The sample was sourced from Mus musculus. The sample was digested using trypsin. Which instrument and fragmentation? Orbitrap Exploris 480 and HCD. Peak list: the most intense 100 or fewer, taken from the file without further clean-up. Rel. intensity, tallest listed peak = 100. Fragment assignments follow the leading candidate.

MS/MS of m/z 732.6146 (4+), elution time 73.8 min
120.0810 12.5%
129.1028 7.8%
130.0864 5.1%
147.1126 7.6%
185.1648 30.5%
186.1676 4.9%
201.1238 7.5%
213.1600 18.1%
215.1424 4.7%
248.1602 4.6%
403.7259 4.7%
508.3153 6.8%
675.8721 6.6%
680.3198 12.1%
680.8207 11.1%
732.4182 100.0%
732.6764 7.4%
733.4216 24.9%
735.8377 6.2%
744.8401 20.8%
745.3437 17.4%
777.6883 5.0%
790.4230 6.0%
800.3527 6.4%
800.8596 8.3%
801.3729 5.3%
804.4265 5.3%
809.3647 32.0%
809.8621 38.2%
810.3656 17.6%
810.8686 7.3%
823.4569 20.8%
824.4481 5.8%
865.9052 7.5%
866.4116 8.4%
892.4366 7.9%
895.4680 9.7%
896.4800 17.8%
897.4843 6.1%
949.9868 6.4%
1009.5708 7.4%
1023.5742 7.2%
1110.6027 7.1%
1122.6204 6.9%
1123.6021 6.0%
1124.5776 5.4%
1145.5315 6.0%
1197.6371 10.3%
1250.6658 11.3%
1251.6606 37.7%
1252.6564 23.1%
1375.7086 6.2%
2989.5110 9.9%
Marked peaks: 147.1126 y1+; 248.1602 y2+; 508.3153 y4+; 823.4569 y7+; 1023.5742 y9+; 1110.6027 y10+; 1197.6371 y11+; 680.3198 b12++; 744.8401 b13++; 809.3647 b14++; 865.9052 b15++; 129.1028 y1-H2O+; 130.0864 y1-NH3+; 735.8377 b13-H2O++; 800.3527 b14-H2O++; 201.1238 internal IS; 120.0810 imm F; 680.8207 b12++ 13C; 745.3437 b13++ 13C; 800.8596 b14-H2O++ 13C; 809.8621 b14++ 13C; 810.3656 b14++ 13C2; 810.8686 b14++ 13C3; 866.4116 b15++ 13C
Plausible peptides:
#1 EHLPQHSVSSQEEEISSSIDSLFITK [probable, 90%]
Modifications: none; Formula: C126H199N33O47; Error: +3.3 ppm; Intensity explained: 42%; Bonds covered: 10 of 25; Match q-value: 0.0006; Source protein: DNA-directed RNA polymerase II subunit GRINL1A (Polr2m, Q6P6I6); Protein positions: 169-194; Precursor neutral mass: 2926.429 Da; Residues whose order the peaks leave open: E1-E12, S18-I19, D20-L22, F23-I24